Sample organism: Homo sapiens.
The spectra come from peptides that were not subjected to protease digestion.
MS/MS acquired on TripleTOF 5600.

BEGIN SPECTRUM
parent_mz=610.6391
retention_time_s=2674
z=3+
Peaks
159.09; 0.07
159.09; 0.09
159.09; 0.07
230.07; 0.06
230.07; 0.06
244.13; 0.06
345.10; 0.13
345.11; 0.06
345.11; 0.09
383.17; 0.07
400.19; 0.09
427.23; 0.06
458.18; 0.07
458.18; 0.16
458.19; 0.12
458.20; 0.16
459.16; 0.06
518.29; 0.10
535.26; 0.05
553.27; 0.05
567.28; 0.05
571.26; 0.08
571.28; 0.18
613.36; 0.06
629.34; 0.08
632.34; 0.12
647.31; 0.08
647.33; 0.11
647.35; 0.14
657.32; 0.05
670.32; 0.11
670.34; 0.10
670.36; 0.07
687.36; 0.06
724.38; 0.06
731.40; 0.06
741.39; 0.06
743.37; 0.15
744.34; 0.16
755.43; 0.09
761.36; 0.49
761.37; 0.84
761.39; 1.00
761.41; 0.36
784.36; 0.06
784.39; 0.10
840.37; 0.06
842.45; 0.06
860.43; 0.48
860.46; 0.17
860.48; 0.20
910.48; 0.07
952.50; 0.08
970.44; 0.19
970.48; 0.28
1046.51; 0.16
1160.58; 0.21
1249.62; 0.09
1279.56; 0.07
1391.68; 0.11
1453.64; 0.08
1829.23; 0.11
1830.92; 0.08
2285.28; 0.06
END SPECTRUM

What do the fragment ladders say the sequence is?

A neutral mass of 1828.895 Da follows from the precursor at m/z 610.6391 with charge 3+.

y series, C-terminal end first, starting from the mass of water plus a proton (19.018):
y(n) 518.29: +499.27 = a stretch of undetermined residues
y(n) 647.33: +129.04 = E
y(n) 761.37: +114.04 = N
y(n) 860.46: +99.09 = V
y(n) 1160.58: +300.12 = perhaps H + Y, or N + W (order unknown)
MH+ - last y ion: 669.32 = a stretch of undetermined residues

Reading the b ions from the N-terminus, with a proton (1.007) as the start:
b2 230.07: +229.06 = perhaps D + N (order unknown)
b3 345.11: +115.04 = D
b4 458.19: +113.08 = L/I
b5 571.28: +113.09 = L/I
b6 670.34: +99.06 = V
b7 784.39: +114.05 = N
b8 970.48: +186.09 = W

The steps fix (229.06 Da)DLLVNWVNE(499.27 Da), where a mass stands for residues that they leave open. Any L could be I.

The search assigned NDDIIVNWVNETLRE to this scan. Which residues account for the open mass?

229.06 = ND (calculated 229.070)
499.27 = TLRE (calculated 499.275)
The peptide's calculated mass is 1828.896 Da.

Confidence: 99%
Peak annotations: 518.29 y4, 647.33 y5 +E, 761.37 y6 +N, 860.46 y7 +V, 1046.51 y8 +W, 1160.58 y9 +N, 230.07 b2 +ND, 345.11 b3 +D, 458.19 b4 +I, 571.28 b5 +I, 670.34 b6 +V, 784.39 b7 +N, 970.48 b8 +W, 629.34 y5-18, 743.37 y6-18, 744.34 y6-17, 842.45 y7-18, 553.27 b5-18, 400.19 int. VNW, 159.09 imm. W